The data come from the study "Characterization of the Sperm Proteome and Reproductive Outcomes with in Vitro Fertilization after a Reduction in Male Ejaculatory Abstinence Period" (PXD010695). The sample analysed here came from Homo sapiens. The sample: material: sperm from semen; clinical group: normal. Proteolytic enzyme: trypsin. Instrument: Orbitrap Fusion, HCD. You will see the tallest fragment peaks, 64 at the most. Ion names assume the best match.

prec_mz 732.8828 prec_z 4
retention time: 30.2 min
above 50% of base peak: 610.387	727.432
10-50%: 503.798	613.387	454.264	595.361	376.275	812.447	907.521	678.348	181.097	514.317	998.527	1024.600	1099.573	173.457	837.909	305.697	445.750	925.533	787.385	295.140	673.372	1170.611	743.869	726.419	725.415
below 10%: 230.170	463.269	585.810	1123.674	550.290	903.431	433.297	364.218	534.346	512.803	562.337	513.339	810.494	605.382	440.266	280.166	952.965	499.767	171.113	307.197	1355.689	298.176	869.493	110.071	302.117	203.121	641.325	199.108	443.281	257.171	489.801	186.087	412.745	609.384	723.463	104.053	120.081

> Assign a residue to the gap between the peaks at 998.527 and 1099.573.
The spacing of 101.046 matches threonine (T), whose residue mass is 101.048.

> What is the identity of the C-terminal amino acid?
Lysine, K.

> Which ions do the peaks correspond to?
y1 376.275, y2 513.339, y2^2+ 257.171, y3 610.387, y3^2+ 305.697, y4 725.415, y5 812.447, y6 998.527, y6^2+ 499.767, y7 1099.573, y7^2+ 550.290, y8 1170.611, y8^2+ 585.810, y10 1355.689, y10^2+ 678.348, y11^2+ 743.869, y12^2+ 787.385, y13^2+ 837.909, y14^2+ 903.431, y15^2+ 952.965, b2 443.281, b3 514.317, b4 613.387, b5 727.432, b7 925.533, b8 1024.600, b9 1123.674, y9-NH3^2+ 641.325, b7-H2O 907.521, int. AV 171.113, int. PT-H2O 181.097, int. NA 186.087, int. PT 199.108, int. PTV-H2O 280.166, int. PTV 298.176, imm M 104.053, imm H 110.071, intact tag 230.170

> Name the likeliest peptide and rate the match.
(tmt)-VNAVNPTVVMTSMGQATWSDPHK(tmt)
Assignment confidence: 99%
Likely co-fragmented peptide: (tmt)-EGGSIPVTLTFQEATGK(tmt) [z=3] - y2 433.297, y3 534.346, y4 605.382, b5 673.372, b7 869.493